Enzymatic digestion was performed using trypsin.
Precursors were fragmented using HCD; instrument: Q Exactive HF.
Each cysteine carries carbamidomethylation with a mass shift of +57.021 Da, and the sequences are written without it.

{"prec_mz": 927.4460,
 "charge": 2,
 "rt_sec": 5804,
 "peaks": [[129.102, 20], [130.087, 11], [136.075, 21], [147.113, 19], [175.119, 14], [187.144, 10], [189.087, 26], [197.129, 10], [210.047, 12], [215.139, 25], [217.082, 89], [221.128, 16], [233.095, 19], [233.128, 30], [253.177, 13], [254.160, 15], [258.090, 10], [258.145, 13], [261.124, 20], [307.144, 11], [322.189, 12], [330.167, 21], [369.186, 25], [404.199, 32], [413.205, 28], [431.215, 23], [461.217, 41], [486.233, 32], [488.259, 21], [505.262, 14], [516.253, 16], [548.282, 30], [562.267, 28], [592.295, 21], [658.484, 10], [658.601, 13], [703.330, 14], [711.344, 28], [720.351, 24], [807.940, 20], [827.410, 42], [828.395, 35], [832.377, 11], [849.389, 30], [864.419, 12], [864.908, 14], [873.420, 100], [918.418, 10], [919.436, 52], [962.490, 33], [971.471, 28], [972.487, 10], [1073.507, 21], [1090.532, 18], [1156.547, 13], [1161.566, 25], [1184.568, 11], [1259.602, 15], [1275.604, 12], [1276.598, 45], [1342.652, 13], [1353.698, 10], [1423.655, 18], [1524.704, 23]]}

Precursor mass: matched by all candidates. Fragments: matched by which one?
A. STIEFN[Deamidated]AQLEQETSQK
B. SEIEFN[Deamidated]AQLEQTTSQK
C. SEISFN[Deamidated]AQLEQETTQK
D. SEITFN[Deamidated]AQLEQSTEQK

D, sequence SEITFN[Deamidated]AQLEQSTEQK. How many b and y ions match? 11 for A, 4 for B, 4 for C and 14 for D.

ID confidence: 99%
Assignments: y1-H2O = 129.102, y1-NH3 = 130.087, y1 = 147.113, a2 = 189.087, b2 = 217.082, y2-NH3 = 258.145, b3 = 330.167, b4-H2O = 413.205, b4 = 431.215, y4 = 505.262, y5 = 592.295, y6-NH3 = 703.330, y6 = 720.351, y7-NH3 = 832.377, y7 = 849.389, y8 = 962.490, y9-NH3 = 1073.507, y9 = 1090.532, y10 = 1161.566, y11 = 1276.598, y12 = 1423.655, y13 = 1524.704